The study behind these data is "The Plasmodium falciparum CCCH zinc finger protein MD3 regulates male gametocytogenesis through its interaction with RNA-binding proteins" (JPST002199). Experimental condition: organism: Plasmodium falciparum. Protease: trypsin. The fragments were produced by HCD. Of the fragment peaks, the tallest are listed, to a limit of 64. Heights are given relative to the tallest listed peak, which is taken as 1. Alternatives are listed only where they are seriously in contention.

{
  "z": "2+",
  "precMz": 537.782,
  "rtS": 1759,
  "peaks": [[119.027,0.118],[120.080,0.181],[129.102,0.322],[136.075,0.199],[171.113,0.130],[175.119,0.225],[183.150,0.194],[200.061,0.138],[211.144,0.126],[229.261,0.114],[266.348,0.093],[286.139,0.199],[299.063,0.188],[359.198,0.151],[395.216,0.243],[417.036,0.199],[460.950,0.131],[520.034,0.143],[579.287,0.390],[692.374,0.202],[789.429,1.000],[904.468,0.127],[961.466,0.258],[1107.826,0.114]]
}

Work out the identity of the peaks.
175.119,y1
579.287,y4
692.374,y5
789.429,y6
395.216,y6++
961.466,y8
171.113,b2
286.139,b3
183.150,PI-CO internal
211.144,PI internal
120.080,imm(F)

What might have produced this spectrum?
IGDPIQFER
Match probability: 99%
Lower-ranked matches: -

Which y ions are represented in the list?
y1, y4, y5, y6 and y8.